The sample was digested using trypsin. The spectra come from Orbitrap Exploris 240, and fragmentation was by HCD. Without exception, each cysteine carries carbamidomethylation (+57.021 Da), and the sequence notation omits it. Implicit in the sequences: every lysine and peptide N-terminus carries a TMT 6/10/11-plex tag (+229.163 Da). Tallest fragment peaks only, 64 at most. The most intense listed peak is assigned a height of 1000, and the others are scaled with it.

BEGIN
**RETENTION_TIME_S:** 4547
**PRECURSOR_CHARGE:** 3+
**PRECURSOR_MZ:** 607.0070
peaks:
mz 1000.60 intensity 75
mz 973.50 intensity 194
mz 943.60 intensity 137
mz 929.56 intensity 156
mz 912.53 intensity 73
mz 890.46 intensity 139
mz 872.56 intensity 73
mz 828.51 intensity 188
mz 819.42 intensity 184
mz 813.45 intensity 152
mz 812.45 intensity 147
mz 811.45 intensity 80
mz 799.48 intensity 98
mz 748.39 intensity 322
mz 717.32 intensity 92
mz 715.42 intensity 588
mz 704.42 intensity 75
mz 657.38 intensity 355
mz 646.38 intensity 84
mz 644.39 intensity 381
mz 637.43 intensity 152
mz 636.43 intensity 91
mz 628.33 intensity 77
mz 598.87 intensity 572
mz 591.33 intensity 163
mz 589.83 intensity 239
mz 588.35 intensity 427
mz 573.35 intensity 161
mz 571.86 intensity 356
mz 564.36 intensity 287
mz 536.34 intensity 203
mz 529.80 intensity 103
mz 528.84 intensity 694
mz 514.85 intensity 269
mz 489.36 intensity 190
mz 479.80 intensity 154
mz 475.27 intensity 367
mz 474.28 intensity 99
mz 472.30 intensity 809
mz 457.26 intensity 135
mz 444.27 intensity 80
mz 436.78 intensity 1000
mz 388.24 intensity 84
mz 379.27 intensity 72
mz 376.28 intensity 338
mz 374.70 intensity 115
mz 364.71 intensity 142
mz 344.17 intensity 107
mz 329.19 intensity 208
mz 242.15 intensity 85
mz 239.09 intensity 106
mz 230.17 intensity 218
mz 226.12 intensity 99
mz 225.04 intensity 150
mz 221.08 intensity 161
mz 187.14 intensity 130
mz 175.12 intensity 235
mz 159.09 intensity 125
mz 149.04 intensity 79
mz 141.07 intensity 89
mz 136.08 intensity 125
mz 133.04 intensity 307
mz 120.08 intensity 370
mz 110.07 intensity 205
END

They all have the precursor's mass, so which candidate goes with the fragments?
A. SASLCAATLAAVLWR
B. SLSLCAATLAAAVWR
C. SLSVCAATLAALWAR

The answer is A, SASLCAATLAAVLWR.

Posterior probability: 99%
Explained peaks:
175.12: y1
474.28: y3
573.35: y4
644.39: y5
715.42: y6
828.51: y7
929.56: y8
1000.60: y9
388.24: b2
475.27: b3
588.35: b4
748.39: b5
819.42: b6
890.46: b7
344.17: y2-NH3
912.53: y8-NH3
457.26: b3-H2O
973.50: b8-H2O
242.15: int. AAV
133.04: C(cam) immonium
159.09: W immonium
230.17: tag ion